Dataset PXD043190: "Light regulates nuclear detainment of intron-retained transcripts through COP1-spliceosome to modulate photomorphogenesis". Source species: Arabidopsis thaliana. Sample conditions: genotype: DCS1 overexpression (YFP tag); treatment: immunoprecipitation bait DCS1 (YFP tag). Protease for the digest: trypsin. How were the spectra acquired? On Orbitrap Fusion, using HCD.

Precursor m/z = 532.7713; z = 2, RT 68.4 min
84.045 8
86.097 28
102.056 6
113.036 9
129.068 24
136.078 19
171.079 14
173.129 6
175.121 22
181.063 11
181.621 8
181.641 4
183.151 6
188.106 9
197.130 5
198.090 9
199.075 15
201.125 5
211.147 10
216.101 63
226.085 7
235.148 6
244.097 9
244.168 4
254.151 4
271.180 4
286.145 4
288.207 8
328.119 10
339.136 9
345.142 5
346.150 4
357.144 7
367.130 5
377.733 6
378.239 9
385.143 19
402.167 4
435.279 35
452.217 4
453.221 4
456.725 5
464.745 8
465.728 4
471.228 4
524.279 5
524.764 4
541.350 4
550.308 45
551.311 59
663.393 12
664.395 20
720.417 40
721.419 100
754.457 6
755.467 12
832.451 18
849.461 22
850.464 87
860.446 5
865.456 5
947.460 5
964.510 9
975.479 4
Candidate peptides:
* TNEGIDFLR (very high)
Elemental formula: C46H73N13O16 | Calculated monoisotopic mass: 1063.5298 Da | Precursor mass error: -1.7 ppm | Matched intensity: 40% | Bond coverage: 7 of 8 | From protein: Small ribosomal subunit protein eS10y (RPS10B, Q9FFS8) | Protein positions: 70-78 | Neutral mass: 1063.528 Da | Peptide ends: one end was not made by the enzyme
Identified fragments: 175.121: y1; 288.207: y2; 435.279: y3; 550.308: y4; 663.393: y5; 720.417: y6; 849.461: y7; 216.101: b2; 345.142: b3; 402.167: b4; 271.180: y2-17; 198.090: b2-18; 199.075: b2-17; 328.119: b3-17; 385.143: b4-17; 188.106: a2; 286.145: GID internal; 84.045: imm(E-18); 86.097: imm(L/I); 102.056: imm(E)